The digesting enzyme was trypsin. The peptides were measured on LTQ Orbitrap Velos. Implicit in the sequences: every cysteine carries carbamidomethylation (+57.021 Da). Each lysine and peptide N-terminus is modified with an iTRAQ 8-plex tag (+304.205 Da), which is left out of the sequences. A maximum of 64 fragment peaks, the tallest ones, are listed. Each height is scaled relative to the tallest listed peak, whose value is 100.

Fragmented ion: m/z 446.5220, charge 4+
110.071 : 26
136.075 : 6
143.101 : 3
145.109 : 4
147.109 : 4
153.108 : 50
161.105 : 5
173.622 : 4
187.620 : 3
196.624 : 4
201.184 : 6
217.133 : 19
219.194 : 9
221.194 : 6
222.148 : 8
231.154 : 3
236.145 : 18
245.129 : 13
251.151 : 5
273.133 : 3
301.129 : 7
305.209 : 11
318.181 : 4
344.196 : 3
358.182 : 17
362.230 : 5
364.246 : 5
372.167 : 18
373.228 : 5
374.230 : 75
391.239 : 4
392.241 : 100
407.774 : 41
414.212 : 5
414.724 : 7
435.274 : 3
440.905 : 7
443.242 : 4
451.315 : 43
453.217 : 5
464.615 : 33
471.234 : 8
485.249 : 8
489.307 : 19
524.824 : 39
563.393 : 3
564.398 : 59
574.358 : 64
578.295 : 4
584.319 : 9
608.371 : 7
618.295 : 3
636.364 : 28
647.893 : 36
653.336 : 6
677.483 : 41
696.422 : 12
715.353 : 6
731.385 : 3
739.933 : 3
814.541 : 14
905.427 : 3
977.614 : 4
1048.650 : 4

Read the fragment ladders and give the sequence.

The precursor, m/z 446.5220 with charge state 4+, has neutral mass 1782.059 Da.

From the C-terminus, the y series, with water plus one proton (19.018) as its origin:
y1 451.315: +432.297 = K(+304.21)
y2 564.398: +113.083 = L/I
y3 677.483: +113.085 = L/I
y4 814.541: +137.058 = H
y5 977.614: +163.073 = Y
y6 1048.650: +71.036 = A
MH+ minus the last y ion: 734.42 = a gap that this step does not resolve

b ladder from the N-terminus, baseline proton = 1.007:
b1 392.241: +391.234 = S with the terminal +304.21
b3 636.364: +244.123 = perhaps F + P, or L/I + M (order unknown)

The complement of y 1048.650 lies 99.06 from b 636.364: V

Result: S{244.123}VAYHLLK, incomplete where a mass is shown. L = Leu or Ile.

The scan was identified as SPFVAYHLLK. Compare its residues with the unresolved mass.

The gap of 244.123 is PF, calculated 244.121.
The whole peptide comes to 1782.065 Da, against 1782.059 measured.

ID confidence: 0.99
Assigned peaks: immonium H (110.071); immonium Y (136.075); PF-28 internal (217.133); PF internal (245.129); HL internal (251.151); YH-28 internal (273.133); YH internal (301.129); intact tag (305.209); FVA internal (318.181); PFV internal (344.196); a1 (364.246); AYH internal (372.167); b1 (392.241); y4^2+ (407.774); YHL internal (414.212); y1 (451.315); y9^3+ (464.615); VAYH internal (471.234); AYHL internal (485.249); y6^2+ (524.824); y2 (564.398); y7^2+ (574.358); PFVAY internal (578.295); a3 (608.371); b3 (636.364); y8^2+ (647.893); y3 (677.483); y9^2+ (696.422); PFVAYH internal (715.353); y4 (814.541); y5 (977.614); y6 (1048.650)